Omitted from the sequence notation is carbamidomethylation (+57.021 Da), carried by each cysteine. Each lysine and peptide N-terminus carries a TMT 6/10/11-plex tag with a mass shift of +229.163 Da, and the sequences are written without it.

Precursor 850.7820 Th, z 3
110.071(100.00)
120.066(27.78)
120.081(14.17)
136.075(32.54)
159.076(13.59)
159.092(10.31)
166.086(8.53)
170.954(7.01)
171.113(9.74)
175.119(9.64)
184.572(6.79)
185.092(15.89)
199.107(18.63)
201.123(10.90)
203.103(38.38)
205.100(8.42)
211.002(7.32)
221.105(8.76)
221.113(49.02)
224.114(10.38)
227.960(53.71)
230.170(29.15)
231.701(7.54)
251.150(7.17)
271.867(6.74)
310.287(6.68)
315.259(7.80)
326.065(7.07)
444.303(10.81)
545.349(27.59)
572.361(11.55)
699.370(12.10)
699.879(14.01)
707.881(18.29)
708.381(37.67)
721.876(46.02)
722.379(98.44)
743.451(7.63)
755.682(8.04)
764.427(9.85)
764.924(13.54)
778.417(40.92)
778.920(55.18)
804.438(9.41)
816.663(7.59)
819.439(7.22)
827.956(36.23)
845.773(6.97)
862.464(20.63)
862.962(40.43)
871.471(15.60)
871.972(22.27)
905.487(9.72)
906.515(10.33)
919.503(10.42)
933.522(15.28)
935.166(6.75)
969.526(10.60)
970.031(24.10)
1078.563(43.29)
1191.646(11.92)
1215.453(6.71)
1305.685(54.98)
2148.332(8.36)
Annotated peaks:
Imm-H	110.071
b12^2 isotope	778.920
b10	1305.685
y2	221.113
b11^2	721.876
b8	1078.563
b12^2	778.417
b14-NH3^2	862.962
y2-H2O	203.103
b13^2	827.956
Imm-Y	136.075
intact tag	230.170
y1	120.066
b3	545.349
b16-NH3^2	970.031
b14^2 isotope	871.972
b14-H2O^2	862.464
internal TP	199.107
b14^2	871.471
b9	1191.646
internal SL	201.123
b2	444.303
b16-H2O^2	969.526
b15-NH3^2	919.503
b6	906.515
internal TP-CO	171.113
a1	315.259
b5	743.451
b13-NH3^2	819.439
internal HL	251.150
Interpretation: LTTPTYGDLNHLVSLTMSGVTT
Conf.: 99%
Other possibilities: none found
Modified residues: only the fixed ones
Elemental formula: C109[13C]4H185N26[15N]O37S
Calculated monoisotopic mass: 2549.3250 Da
Error: -0.3 ppm
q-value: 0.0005
Precursor neutral mass: 2549.324 Da
Cleavage: one end was not made by the enzyme

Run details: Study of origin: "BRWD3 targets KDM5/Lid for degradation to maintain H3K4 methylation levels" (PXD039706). Species of origin: Drosophila melanogaster. Experimental condition: material: embryos; time: 18-24 h after egg laying; extract: anti-HA immunoprecipitation; mixed conditions: BRWD3-HA IP and Oregon-R control IP, 3 replicates each. Proteins were subjected to digestion with trypsin. The mass spectrometer used was Orbitrap Fusion, with HCD as the fragmentation method.